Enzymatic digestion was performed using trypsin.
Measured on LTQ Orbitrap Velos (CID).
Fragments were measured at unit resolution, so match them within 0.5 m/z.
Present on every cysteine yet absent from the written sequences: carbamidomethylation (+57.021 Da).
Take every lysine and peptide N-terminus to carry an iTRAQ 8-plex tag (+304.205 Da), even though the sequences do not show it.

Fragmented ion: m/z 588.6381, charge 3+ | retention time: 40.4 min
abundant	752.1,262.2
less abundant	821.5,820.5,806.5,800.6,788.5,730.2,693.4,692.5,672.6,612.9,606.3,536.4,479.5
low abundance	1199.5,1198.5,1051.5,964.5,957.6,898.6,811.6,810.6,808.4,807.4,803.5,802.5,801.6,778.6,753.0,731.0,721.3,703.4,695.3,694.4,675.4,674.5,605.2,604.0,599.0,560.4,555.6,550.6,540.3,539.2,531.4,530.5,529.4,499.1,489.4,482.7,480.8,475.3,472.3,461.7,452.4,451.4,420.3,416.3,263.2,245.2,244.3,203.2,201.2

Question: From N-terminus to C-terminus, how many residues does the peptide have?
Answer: Length: 11 residues.

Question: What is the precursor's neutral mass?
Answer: The expression (m/z − 1.00728) × 3 evaluates to 1762.892 Da.

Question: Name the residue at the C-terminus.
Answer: R = arginine.

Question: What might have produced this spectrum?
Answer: FLRENPYYDSR
ID confidence: 99%

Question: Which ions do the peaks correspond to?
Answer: y2-NH3 = 245.2 | y2 = 262.2 | b1 = 452.4 | b6++ = 531.4 | b7++ = 612.9 | y5 = 703.4 | b9++ = 752.1 | y6 = 800.6 | y6 13C = 801.6 | b5 = 964.5

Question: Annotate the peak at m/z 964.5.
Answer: m/z 964.5 is assigned as b5, that is, the first 5 residues (FLREN), charge 1+.

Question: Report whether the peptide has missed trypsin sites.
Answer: 1 missed: after R3.

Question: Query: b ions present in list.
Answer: b1, b5, b6, b7 and b9.

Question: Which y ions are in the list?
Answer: y2, y5 and y6.